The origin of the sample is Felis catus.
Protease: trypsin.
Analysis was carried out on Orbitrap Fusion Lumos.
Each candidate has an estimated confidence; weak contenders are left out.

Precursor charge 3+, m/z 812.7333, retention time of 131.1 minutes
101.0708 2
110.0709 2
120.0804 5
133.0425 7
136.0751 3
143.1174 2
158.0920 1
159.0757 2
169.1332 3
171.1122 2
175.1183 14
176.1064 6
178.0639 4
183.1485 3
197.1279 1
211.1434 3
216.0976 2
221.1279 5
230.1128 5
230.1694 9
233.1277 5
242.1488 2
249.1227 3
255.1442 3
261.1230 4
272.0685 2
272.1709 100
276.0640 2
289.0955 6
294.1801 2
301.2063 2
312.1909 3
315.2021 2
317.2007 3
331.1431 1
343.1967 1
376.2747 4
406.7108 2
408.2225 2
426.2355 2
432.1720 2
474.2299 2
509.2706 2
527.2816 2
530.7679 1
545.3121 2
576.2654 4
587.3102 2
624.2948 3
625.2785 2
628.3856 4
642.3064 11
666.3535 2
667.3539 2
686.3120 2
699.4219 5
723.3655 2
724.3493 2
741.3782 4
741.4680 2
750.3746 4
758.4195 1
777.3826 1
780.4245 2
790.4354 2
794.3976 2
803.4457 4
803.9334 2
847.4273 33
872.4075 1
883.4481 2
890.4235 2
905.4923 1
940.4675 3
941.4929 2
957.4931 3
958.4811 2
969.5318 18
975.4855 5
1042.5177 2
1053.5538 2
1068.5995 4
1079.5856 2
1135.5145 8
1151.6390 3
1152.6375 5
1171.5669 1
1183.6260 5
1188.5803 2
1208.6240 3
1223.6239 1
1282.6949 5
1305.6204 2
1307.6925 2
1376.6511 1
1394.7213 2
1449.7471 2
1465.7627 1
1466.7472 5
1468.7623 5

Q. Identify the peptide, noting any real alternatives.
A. FTPLTNTDVAAGLC[+57.0215]QPYLSDPR (confidence 99%)

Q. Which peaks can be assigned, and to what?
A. 175.1183 = y1 +R | 272.1709 = y2 +P | 474.2299 = y4 +SD | 587.3102 = y5 +L | 750.3746 = y6 +Y | 847.4273 = y7 +P | 975.4855 = y8 +Q | 1135.5145 = y9 +C[+57.0215] | 1305.6204 = y11 +GL | 1376.6511 = y12 +A | 724.3493 = y13^2+ +A | 249.1227 = b2 +FT | 890.4235 = b8 | 1188.5803 = b12 | 158.0920 = y1-17 | 255.1442 = y2-17 | 872.4075 = b8-18 | 1042.5177 = b10-18 | 1171.5669 = b12-17 | 221.1279 = a2 | 143.1174 = int. VA-28 | 171.1122 = int. VA | 183.1485 = int. PL-28 | 211.1434 = int. PL | 216.0976 = int. TN | 233.1277 = int. PY-28 | 242.1488 = int. VAA | 261.1230 = int. PY | 289.0955 = int. C[+57.0215]Q | 294.1801 = int. TPL-18 | 312.1909 = int. TPL | 331.1431 = int. GLC[+57.0215] | 426.2355 = int. PLTN | 432.1720 = int. TNTD | 527.2816 = int. PLTNT | 576.2654 = int. PYLSD | 642.3064 = int. PLTNTD | 101.0708 = immonium Q | 120.0804 = immonium F | 133.0425 = immonium C(cam) | 136.0751 = immonium Y

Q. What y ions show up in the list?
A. y1, y2, y4, y5, y6, y7, y8, y9, y11, y12 and y13.

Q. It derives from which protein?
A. D-amino-acid oxidase (DAO, A0ABI8ACL7), residues 39 to 60.

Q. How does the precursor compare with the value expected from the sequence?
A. Using the theoretical m/z of 812.7336, one obtains an error of -0.4 ppm.